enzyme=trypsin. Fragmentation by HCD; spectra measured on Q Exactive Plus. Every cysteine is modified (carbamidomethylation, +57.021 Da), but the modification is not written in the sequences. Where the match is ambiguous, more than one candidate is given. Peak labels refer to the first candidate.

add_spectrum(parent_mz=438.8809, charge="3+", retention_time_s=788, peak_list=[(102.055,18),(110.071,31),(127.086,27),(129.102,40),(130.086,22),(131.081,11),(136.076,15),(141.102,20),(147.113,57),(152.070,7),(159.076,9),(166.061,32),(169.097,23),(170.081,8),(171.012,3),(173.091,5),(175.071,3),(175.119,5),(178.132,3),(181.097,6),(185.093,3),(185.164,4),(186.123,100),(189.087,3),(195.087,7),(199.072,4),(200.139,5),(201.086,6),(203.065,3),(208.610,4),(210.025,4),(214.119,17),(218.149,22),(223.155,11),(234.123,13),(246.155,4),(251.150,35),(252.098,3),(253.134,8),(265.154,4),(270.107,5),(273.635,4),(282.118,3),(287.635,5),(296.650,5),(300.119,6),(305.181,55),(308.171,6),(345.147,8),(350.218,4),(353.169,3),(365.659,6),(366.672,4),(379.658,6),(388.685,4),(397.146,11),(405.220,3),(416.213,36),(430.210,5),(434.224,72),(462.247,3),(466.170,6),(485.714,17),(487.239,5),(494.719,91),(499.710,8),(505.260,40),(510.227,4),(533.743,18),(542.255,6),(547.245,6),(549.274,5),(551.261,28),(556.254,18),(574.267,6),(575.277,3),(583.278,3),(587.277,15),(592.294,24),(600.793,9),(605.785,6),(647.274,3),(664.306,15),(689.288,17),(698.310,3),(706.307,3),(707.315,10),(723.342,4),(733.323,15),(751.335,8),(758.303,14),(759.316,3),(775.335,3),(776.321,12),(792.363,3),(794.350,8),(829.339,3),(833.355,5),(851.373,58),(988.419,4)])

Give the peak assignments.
[(102.055, "immonium E"), (110.071, "immonium H"), (129.102, "y1-18"), (130.086, "y1-17"), (131.081, "int. SA-28"), (147.113, "y1"), (159.076, "int. SA"), (173.091, "int. AE-28"), (175.071, "int. SD-28"), (186.123, "a2"), (195.087, "int. HG"), (200.139, "y2-18"), (201.086, "int. AE"), (203.065, "int. SD"), (208.610, "y4-18^2"), (214.119, "b2"), (218.149, "y2"), (223.155, "int. IH-28"), (251.150, "int. IH"), (253.134, "y5^2"), (282.118, "int. HGS"), (296.650, "y6^2"), (305.181, "y3"), (308.171, "int. IHG"), (350.218, "int. VIH"), (353.169, "b7-18^2"), (397.146, "int. HGSD"), (416.213, "y4-18"), (434.224, "y4"), (485.714, "y10-18^2"), (494.719, "y10^2"), (505.260, "y5"), (542.255, "y11-18^2"), (551.261, "y11^2"), (592.294, "y6"), (600.793, "y12^2"), (706.307, "b7-17"), (707.315, "y7"), (723.342, "b7"), (792.363, "b8-18"), (794.350, "y8"), (833.355, "y9-18"), (851.373, "y9")]

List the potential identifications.
NVIHGSDSAESAK (confidence 0.99)